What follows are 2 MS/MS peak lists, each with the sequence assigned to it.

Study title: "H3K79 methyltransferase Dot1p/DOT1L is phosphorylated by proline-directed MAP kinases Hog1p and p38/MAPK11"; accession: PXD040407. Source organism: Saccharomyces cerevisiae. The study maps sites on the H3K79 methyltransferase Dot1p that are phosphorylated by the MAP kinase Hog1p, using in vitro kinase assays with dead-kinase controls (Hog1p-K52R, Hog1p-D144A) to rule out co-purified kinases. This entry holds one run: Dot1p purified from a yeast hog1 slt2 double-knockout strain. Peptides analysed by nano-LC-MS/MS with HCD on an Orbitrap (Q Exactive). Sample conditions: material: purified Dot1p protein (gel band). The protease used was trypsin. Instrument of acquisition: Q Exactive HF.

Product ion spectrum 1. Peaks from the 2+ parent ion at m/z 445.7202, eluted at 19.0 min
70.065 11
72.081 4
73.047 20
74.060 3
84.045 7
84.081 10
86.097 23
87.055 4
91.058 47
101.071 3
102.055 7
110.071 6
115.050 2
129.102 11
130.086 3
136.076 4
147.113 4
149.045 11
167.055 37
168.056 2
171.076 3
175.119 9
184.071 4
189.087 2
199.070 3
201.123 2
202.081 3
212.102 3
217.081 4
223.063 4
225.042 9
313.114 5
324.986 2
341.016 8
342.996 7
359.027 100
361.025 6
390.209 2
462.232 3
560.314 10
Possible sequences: {"GGSEIGTNR": "98%"}
Calculated mass: 889.4254 Da
Bond coverage: 5 of 8
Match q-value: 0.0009
Ions assigned: imm. T = 74.060, imm. E-H2O = 84.045, imm. L/I = 86.097, a2 = 87.055, imm. E = 102.055, b2 = 115.050, y1 = 175.119, b3-H2O = 184.071, b3 = 202.081, b4-H2O = 313.114, y3 = 390.209, y5 = 560.314

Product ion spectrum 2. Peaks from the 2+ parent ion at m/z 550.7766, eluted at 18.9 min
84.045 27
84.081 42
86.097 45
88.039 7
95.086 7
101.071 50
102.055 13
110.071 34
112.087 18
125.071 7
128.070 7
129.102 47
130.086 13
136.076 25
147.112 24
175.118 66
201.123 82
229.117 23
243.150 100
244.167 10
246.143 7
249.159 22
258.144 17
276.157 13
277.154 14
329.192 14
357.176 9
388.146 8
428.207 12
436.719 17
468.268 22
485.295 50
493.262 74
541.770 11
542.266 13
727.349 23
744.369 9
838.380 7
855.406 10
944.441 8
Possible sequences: {"DLQGSDGPRR": "99%"}
Calculated mass: 1099.5370 Da
Bond coverage: 5 of 9
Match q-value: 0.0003
Protein: E3 ubiquitin-protein ligase RSP5 (RSP5, P39940)
Ions assigned: imm. Q-NH3 = 84.045, imm. L/I = 86.097, a1 = 88.039, imm. Q = 101.071, imm. R-NH3 = 112.087, y1 = 175.118, a2 = 201.123, b2 = 229.117, b3 = 357.176, int. QGSD = 388.146, y8-NH3++ = 428.207, y8++ = 436.719, y4-NH3 = 468.268, y4 = 485.295, y9++ = 493.262, p-H2O++ = 541.770, p-NH3++ = 542.266, y7-NH3 = 727.349, y7 = 744.369, y8-NH3 = 855.406